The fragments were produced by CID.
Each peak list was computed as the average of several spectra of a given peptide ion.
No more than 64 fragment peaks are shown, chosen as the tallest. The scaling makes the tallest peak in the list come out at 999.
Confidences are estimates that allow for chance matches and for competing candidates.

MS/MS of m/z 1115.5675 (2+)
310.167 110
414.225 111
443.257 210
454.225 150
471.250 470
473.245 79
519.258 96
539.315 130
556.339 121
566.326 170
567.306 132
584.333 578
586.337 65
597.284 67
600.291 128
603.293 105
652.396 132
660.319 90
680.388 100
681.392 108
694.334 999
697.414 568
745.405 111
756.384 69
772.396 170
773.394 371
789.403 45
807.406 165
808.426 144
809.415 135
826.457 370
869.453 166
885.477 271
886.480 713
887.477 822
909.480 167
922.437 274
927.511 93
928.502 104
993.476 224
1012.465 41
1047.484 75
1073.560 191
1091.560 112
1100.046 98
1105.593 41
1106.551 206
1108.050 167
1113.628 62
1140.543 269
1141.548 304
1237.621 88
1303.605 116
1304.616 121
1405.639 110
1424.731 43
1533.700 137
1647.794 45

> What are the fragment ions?
310.167	y2 +YK
597.284	y5 +AES
694.334	y6 +P
807.406	y7 +I
922.437	y8 +D
993.476	y9 +A
1140.543	y10 +F
1303.605	y11 +Y
1533.700	y13 +ET
471.250	b5
584.333	b6 +L
697.414	b7 +I
826.457	b8 +E
927.511	b9 +T
1237.621	b11 +YF
789.403	y7-H2O
454.225	b5-NH3
566.326	b6-H2O
567.306	b6-NH3
680.388	b7-NH3
809.415	b8-NH3
909.480	b9-H2O
1073.560	b10-NH3
443.257	a5
556.339	a6
1106.551	p-H2O++
928.502	b9 isotope
1141.548	y10 isotope
1304.616	y11 isotope

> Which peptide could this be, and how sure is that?
#1 SGLNVLIETYFADIPAESYK | 99%

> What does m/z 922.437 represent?
The m/z 922.437 peak is y8, meaning the last 8 residues (DIPAESYK), charge 1+.

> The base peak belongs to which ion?
The peak at m/z 694.334 comes from y6, that is, the last 6 residues (PAESYK), charge 1+.